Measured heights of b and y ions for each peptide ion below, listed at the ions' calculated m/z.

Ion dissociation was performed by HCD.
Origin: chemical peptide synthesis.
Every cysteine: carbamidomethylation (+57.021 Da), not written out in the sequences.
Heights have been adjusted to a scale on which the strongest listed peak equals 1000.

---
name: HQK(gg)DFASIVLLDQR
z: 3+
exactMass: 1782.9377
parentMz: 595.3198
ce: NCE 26
ms2:
  175.119: 50  # y1+
  303.178: 290  # y2+
  322.690: 50  # y5++
  372.224: 60  # y6++
  418.204: 260  # y3+
  421.201: 80  # b6++
  464.717: 180  # b7++
  508.263: 40  # b3+
  521.259: 290  # b8++
  531.289: 710  # y4+
  570.793: 290  # b9++
  623.290: 30  # b4+
  627.336: 130  # b10++
  644.373: 1000  # y5+
  743.441: 770  # y6+
  841.395: 180  # b6+
  856.525: 90  # y7+
  928.427: 210  # b7+
  943.557: 140  # y8+
  1014.594: 30  # y9+
  1041.511: 180  # b8+
  1140.580: 80  # b9+

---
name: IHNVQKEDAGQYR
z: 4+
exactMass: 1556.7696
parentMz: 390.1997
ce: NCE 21
ms2:
  169.595: 20  # y2++
  175.119: 120  # y1+
  233.624: 60  # y3++
  251.150: 220  # b2+
  262.135: 30  # y4++
  296.664: 40  # b5++
  322.166: 110  # b8+++
  338.182: 980  # y2+
  345.845: 30  # b9+++
  355.167: 10  # y6++
  360.711: 20  # b6++
  364.853: 60  # b10+++
  365.193: 150  # b3+
  425.233: 30  # b7++
  464.262: 130  # b4+
  466.241: 390  # y3+
  482.236: 60  # y12+++
  482.746: 1000  # b8++
  518.265: 320  # b9++
  523.262: 210  # y4+
  546.775: 210  # b10++
  592.320: 220  # b5+
  594.299: 20  # y5+
  610.805: 10  # b11++
  720.415: 10  # b6+

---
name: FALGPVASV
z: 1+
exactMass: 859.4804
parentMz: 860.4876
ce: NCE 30
ms2:
  205.118: 50  # y2+
  219.113: 260  # b2+
  276.155: 140  # y3+
  332.197: 70  # b3+
  389.218: 210  # b4+
  472.277: 1000  # y5+
  486.271: 100  # b5+
  529.298: 510  # y6+
  585.340: 340  # b6+
  642.382: 240  # y7+
  656.377: 240  # b7+
  713.419: 20  # y8+
  743.409: 70  # b8+

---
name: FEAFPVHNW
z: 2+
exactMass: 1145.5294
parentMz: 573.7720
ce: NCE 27
ms2:
  205.097: 100  # y1+
  277.118: 900  # b2+
  319.140: 50  # y2+
  326.664: 70  # y5++
  348.155: 600  # b3+
  400.198: 20  # y6++
  456.199: 320  # y3+
  495.224: 40  # b4+
  555.267: 40  # y4+
  652.320: 1000  # y5+
  799.389: 350  # y6+
  828.404: 10  # b7+
  870.426: 740  # y7+
  942.447: 40  # b8+
  999.468: 110  # y8+

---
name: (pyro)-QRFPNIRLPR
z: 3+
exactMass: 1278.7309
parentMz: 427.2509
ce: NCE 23
ms2:
  175.119: 40  # y1+
  193.132: 30  # y3++
  268.140: 190  # b2+
  272.172: 100  # y2+
  313.656: 60  # b5++
  327.724: 40  # y5++
  385.256: 190  # y3+
  415.209: 140  # b3+
  433.272: 650  # y7++
  448.248: 140  # b7++
  504.791: 120  # b8++
  506.806: 1000  # y8++
  553.317: 50  # b9++
  626.305: 110  # b5+
  739.389: 30  # b6+

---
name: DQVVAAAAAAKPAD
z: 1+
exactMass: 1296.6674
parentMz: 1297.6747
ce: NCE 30
ms2:
  244.093: 450  # b2+
  302.135: 340  # y3+
  343.161: 660  # b3+
  430.230: 420  # y4+
  442.230: 470  # b4+
  501.267: 160  # y5+
  513.267: 550  # b5+
  572.304: 130  # y6+
  584.304: 760  # b6+
  643.341: 280  # y7+
  655.341: 890  # b7+
  726.378: 1000  # b8+
  797.415: 620  # b9+
  868.452: 310  # b10+

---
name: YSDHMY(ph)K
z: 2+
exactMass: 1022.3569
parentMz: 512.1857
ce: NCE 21
ms2:
  147.113: 90  # y1+
  251.103: 100  # b2+
  329.625: 50  # y4++
  366.130: 60  # b3+
  387.138: 200  # y5++
  390.142: 70  # y2+
  430.654: 300  # y6++
  503.188: 1000  # b4+
  521.183: 150  # y3+
  634.229: 30  # b5+
  658.242: 180  # y4+
  773.269: 200  # y5+
  860.301: 190  # y6+
  877.259: 120  # b6+

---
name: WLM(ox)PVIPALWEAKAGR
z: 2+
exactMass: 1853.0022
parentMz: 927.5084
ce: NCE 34
ms2:
  175.119: 50  # y1+
  300.171: 220  # b2+
  303.178: 20  # y3+
  431.272: 20  # y4+
  447.206: 200  # b3+
  502.310: 90  # y5+
  549.806: 60  # y10++
  606.348: 20  # y11++
  631.352: 30  # y6+
  643.327: 50  # b5+
  756.411: 20  # b6+
  817.432: 70  # y7+
  930.516: 30  # y8+
  1001.553: 30  # y9+
  1098.605: 1000  # y10+
  1211.690: 190  # y11+
  1310.758: 40  # y12+
  1407.811: 790  # y13+
  1554.846: 20  # y14+